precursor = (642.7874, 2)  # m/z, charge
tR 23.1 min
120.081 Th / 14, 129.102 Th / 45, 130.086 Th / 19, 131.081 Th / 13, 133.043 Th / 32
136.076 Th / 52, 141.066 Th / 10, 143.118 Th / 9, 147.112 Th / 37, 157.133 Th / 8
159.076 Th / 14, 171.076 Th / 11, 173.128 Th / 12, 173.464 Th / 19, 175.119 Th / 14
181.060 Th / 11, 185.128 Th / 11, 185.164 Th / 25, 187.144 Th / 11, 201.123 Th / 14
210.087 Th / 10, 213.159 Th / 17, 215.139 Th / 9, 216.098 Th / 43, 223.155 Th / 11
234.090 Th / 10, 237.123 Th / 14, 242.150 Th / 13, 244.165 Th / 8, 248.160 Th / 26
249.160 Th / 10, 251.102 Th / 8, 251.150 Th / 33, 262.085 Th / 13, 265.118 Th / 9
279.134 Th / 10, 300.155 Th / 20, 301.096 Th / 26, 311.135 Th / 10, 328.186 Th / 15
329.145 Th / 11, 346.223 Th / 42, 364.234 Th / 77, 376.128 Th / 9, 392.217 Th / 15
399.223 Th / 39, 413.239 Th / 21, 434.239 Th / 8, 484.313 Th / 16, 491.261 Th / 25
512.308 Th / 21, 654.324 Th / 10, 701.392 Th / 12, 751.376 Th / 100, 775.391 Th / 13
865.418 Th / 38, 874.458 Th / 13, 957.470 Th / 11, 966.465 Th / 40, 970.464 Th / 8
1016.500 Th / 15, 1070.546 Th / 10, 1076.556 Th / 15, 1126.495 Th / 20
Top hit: GTC(cam)TNPYGWTK
How sure: very high
Lower-ranked matches: none
Mods: carbamidomethylation on C3
Calculated mass: 1283.5605 Da
Intensity explained: 41%
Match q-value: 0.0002
Residues whose order the peaks leave open: G1-T2
Matched peaks: 129.102 [y(1)-H2O] | 130.086 [y(1)-NH3] | 131.081 [a(2)] | 133.043 [immonium C(cam)] | 136.076 [immonium Y] | 141.066 [b(2)-H2O] | 147.112 [y(1)] | 159.076 [b(2)] | 248.160 [y(2)] | 301.096 [b(3)-H2O] | 376.128 [int C(cam)TN] | 434.239 [y(3)] | 491.261 [y(4)] | 654.324 [y(5)] | 751.376 [y(6)] | 865.418 [y(7)] | 966.465 [y(8)] | 1126.495 [y(9)]

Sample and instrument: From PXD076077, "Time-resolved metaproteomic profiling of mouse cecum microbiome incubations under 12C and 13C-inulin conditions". The enzyme used for digestion was trypsin. The peptide ions were fragmented by HCD; the mass spectrometer was Orbitrap Fusion.